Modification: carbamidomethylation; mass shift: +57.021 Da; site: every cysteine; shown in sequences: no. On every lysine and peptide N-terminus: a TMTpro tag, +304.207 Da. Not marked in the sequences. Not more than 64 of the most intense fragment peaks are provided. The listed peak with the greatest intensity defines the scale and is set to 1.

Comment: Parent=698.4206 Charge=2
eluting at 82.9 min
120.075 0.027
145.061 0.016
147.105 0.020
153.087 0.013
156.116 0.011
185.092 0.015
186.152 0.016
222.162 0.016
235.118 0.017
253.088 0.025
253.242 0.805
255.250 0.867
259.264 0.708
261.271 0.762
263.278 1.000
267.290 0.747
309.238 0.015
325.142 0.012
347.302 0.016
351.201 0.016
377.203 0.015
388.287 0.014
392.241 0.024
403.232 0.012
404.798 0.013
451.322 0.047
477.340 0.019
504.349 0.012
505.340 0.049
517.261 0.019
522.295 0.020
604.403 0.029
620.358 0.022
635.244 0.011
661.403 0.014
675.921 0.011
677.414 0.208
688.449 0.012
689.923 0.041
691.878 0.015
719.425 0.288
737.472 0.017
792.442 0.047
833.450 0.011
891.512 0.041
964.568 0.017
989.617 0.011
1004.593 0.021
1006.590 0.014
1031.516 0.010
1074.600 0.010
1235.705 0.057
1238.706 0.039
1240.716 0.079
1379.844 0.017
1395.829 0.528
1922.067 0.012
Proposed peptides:
1) SLVDPEK: 70%
2) anything else: 30%
Observed mass: 1394.827 Da
Assigned peaks: 392.241 = b1 | 451.322 = y1 | 477.340 = a2 | 604.403 = b3 | 677.414 = y3 | 719.425 = b4 | 792.442 = y4 | 891.512 = y5 | 1004.593 = y6 | 1395.829 = precursor

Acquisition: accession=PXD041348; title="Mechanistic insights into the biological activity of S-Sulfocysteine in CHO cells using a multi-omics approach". Biological source: Cricetulus griseus. Sample conditions: run type: fraction series; strain: CHO-K1 GS; material: cells; extract: tryptic peptides, high pH reversed-phase fraction; fraction: fraction 2. Digest: trypsin. Instrument: timsTOF Pro.